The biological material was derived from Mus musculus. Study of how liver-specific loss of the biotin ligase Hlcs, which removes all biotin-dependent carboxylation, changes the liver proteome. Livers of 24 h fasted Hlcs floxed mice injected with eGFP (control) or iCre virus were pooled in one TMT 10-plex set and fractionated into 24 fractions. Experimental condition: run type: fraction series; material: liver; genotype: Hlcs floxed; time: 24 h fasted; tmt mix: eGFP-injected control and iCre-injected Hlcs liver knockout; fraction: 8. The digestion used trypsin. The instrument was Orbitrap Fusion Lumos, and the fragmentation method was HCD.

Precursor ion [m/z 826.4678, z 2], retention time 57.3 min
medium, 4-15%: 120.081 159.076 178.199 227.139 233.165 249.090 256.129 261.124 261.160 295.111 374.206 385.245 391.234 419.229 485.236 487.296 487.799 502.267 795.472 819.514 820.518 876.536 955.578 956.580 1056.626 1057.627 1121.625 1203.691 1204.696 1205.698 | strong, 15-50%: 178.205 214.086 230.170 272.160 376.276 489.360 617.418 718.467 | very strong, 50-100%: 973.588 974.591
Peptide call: TGIIFM[+15.9949]PGTTQLK[+229.1629]
Probability: 0.99
Share of listed intensity explained: 58%
Bond coverage: 10 of 12
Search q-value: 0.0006
Protein: Acyl-coenzyme A synthetase ACSM1, mitochondrial (Acsm1, Q91VA0)
Species: Mus musculus
Peak annotations:
* 120.081 = imm(F)
* 159.076 = b2
* 230.170 = cleaved tag
* 233.165 = IF-28 internal
* 256.129 = PGT internal
* 261.160 = IF internal
* 272.160 = b3
* 295.111 = FM[+15.9949] internal
* 376.276 = y1
* 385.245 = b4
* 485.236 = PGTTQ internal
* 487.296 = y7^2+
* 487.799 = y7^2+ isotope
* 489.360 = y2
* 617.418 = y3
* 718.467 = y4
* 819.514 = y5
* 876.536 = y6
* 955.578 = y7-18
* 973.588 = y7
* 1056.626 = y8-64
* 1203.691 = y9-64